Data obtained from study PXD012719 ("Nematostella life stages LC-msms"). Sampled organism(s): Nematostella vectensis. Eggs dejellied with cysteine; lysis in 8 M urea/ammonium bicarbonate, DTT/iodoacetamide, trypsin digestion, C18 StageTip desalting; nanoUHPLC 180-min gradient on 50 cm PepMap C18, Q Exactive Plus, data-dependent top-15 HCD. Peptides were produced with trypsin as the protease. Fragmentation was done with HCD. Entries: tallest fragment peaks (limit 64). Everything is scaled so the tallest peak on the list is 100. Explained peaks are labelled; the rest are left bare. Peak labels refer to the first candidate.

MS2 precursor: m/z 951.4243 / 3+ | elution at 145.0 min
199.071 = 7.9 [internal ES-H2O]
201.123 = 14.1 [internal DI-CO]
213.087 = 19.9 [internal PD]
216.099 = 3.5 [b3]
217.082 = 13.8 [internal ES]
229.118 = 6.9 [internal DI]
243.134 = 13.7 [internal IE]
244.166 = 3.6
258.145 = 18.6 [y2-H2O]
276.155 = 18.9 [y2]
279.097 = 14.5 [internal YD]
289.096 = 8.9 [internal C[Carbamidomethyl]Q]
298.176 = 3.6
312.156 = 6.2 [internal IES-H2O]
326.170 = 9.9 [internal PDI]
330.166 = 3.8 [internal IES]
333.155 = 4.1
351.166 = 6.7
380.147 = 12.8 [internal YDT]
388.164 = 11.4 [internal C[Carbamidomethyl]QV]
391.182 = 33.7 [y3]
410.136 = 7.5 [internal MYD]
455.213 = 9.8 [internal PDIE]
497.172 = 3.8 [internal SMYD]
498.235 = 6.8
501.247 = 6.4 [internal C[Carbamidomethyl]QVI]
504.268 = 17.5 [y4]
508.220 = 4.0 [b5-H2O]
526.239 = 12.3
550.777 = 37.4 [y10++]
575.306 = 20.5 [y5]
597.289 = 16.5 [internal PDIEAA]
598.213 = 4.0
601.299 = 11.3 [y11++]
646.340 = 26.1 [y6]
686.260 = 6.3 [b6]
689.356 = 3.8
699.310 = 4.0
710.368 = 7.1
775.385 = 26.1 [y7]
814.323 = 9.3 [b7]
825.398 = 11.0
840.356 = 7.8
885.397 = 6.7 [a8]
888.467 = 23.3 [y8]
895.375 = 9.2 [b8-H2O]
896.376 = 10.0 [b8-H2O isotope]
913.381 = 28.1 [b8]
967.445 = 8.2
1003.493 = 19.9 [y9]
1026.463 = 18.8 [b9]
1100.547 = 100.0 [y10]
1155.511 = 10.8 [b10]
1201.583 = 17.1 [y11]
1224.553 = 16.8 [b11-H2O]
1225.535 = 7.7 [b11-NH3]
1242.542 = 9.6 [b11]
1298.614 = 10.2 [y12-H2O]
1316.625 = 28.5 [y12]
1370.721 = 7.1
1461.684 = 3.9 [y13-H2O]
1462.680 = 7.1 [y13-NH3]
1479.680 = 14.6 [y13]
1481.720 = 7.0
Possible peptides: {"AGSYFC[Carbamidomethyl]QVIESMYDTPDIEAAIDEK": "very high, 99%"}
Molecular formula: C124H186N28O45S2
Monoisotopic mass: 2851.2568 Da
Protein match: Uncharacterized protein (NEMVEDRAFT_v1g245614, A7SJ78)
Residues: 131-155
Protein's organism: Nematostella vectensis